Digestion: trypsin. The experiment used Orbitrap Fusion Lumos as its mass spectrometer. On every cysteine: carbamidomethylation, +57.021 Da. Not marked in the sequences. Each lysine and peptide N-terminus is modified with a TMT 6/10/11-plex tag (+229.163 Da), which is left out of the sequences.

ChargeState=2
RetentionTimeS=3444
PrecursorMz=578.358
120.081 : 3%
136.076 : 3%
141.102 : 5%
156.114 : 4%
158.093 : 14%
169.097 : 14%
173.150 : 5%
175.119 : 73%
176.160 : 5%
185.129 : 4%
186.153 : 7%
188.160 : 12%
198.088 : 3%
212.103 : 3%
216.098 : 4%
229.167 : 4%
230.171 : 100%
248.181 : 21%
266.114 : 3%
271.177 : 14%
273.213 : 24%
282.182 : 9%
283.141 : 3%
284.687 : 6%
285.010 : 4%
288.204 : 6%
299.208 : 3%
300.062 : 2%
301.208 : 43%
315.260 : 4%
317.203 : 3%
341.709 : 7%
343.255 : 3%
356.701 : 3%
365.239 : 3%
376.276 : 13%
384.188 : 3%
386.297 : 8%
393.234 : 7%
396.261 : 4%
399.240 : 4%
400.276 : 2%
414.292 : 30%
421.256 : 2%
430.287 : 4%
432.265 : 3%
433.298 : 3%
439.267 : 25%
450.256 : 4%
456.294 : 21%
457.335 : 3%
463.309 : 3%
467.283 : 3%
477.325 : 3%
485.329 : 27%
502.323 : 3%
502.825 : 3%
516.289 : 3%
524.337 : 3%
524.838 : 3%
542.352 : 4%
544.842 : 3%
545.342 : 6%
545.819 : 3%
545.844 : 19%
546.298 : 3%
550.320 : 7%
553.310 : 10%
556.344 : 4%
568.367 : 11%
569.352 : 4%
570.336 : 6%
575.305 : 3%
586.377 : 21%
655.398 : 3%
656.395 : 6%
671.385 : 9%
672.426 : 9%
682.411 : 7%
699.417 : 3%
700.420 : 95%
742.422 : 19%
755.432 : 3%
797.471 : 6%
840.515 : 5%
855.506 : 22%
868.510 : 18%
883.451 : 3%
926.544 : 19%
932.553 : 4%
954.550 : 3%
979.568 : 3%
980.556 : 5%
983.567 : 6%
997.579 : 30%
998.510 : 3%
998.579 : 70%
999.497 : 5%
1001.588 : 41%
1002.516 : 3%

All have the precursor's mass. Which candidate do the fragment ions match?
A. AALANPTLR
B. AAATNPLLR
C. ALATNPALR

ALATNPALR, candidate C. Count of matched b and y ions: 7 for A, 6 for B and 14 for C.

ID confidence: 99%
Explained peaks:
y1: 175.12
y2: 288.20
y4: 456.29
y5: 570.34
y6: 671.39
y7: 742.42
y8: 855.51
b1: 301.21
b2: 414.29
b3: 485.33
b4: 586.38
b5: 700.42
b6: 797.47
b7: 868.51
y1-NH3: 158.09
y2-NH3: 271.18
y4-NH3: 439.27
y5-NH3: 553.31
b4-H2O: 568.37
b5-H2O: 682.41
a1: 273.21
a2: 386.30
a3: 457.34
a5: 672.43
a7: 840.52
parent-H2O^2: 569.35
internal PA-CO: 141.10
internal PA: 169.10
internal LA: 185.13
internal TN-H2O: 198.09
internal NP: 212.10
internal TN: 216.10
internal PAL: 282.18
internal NPA: 283.14
internal ATNP: 384.19
tag ion: 230.17